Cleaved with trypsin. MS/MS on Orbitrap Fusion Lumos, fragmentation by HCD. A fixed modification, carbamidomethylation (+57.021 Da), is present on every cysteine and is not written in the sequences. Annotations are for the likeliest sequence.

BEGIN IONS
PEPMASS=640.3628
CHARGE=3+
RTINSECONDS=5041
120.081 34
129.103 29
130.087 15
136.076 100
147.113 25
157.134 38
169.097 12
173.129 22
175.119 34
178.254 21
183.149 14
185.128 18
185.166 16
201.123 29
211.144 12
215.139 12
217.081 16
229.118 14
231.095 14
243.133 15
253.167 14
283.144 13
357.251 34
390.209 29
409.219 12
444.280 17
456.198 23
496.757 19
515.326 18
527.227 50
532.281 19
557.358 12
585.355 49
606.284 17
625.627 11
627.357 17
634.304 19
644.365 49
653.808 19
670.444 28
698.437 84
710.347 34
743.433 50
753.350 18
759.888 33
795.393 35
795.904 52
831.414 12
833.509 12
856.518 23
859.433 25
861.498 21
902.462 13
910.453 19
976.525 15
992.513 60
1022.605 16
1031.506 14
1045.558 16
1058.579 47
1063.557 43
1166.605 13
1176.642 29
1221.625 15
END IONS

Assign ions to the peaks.
y1+ at 147.113; y3+ at 357.251; y4+ at 444.280; y5+ at 515.326; y6+ at 644.365; y7+ at 743.433; y8+ at 856.518; y10+ at 1058.579; y11+ at 1221.625; b5+ at 585.355; b6+ at 698.437; b7+ at 861.498; b8+ at 976.525; b9+ at 1063.557; b9++ at 532.281; b10+ at 1176.642; y1-H2O+ at 129.103; y1-NH3+ at 130.087; b2-NH3+ at 253.167; b3-H2O++ at 175.119; b9-H2O+ at 1045.558; a5+ at 557.358; a6+ at 670.444; a7+ at 833.509; internal PA at 169.097; internal SL-CO at 173.129; internal PL-CO at 183.149; internal SL at 201.123; internal PL at 211.144; internal VE at 229.118; imm(F) at 120.081; imm(Y) at 136.076

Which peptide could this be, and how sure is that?
LRPAFLYDSLVEASPLK
Confidence in the match: high
Not ruled out: none found

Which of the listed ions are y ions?
y1, y3, y4, y5, y6, y7, y8, y10 and y11.

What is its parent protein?
3-isopropylmalate dehydrogenase (leuB, Q2RGA0), residues 105 to 121 (shared; other genes: 1).